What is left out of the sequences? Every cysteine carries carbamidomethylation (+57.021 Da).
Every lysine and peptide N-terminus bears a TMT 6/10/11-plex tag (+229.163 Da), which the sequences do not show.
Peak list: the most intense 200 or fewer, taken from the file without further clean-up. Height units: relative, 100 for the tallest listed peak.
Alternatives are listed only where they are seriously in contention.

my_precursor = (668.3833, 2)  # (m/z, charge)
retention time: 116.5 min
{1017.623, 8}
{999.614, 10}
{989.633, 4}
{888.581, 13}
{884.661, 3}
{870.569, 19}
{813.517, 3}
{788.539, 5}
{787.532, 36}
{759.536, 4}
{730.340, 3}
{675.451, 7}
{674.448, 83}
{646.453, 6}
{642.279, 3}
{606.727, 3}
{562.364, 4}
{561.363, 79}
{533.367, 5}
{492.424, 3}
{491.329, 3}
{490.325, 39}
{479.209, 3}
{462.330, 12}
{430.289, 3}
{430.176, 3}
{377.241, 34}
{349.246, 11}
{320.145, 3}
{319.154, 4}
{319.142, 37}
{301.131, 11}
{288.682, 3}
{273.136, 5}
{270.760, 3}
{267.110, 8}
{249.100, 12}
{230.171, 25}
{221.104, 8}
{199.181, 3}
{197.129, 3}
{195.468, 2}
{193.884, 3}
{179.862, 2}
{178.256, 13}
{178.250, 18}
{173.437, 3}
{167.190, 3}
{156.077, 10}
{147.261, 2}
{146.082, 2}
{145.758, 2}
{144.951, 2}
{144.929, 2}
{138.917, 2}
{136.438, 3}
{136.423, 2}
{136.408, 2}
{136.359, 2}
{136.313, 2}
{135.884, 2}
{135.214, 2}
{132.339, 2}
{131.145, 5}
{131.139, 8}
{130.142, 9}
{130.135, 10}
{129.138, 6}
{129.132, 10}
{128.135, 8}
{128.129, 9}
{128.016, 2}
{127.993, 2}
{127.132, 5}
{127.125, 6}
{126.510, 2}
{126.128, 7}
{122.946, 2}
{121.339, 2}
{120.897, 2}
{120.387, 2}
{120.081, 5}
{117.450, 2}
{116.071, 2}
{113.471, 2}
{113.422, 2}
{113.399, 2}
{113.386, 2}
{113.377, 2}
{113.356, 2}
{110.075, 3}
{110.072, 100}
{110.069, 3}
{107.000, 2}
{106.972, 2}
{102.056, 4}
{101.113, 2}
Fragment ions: 319.142 y2; 377.241 b1; 490.325 b2; 561.363 b3; 674.448 b4; 787.532 b5; 888.581 b6; 1017.623 b7; 301.131 y2-18; 430.176 y3-18; 870.569 b6-18; 999.614 b7-18; 349.246 a1; 462.330 a2; 533.367 a3; 646.453 a4; 759.536 a5; 989.633 a7; 249.100 int EH-18; 267.110 int EH; 102.056 imm E; 110.072 imm H; 120.081 imm F; 230.171 cleaved tag; 126.128 reporter; 127.125 reporter; 127.132 reporter; 128.129 reporter; 128.135 reporter; 129.132 reporter; 129.138 reporter; 130.135 reporter; 130.142 reporter; 131.139 reporter; 131.145 reporter; 320.145 y2 isotope; 491.329 b2 isotope; 562.364 b3 isotope; 675.451 b4 isotope; 788.539 b5 isotope
Match: FIALLTEHY
Conf.: 99%
Runners-up: none
Modifications: only the fixed ones | Molecular formula: C62[13C]4H99N12[15N]O16 | Matched intensity: 79% | Backbone bonds with an ion: 7 of 8 | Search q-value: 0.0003 | From protein: Threonine--tRNA ligase (thrS, B8FZH0) | Residues: 520-528 | Taxon: Desulfitobacterium hafniense | Peptide ends: one end was not made by the enzyme | Stretches of unproven order: H8-Y9

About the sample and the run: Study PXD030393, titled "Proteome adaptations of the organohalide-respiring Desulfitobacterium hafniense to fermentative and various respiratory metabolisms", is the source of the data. Sample species: Desulfitobacterium hafniense DCB-2. Sample details: strain: DCB-2; material: cells; extract: OFF-Gel peptide fraction; fraction: 05. Protease used: trypsin. Data were collected with HCD fragmentation on Orbitrap Fusion Lumos.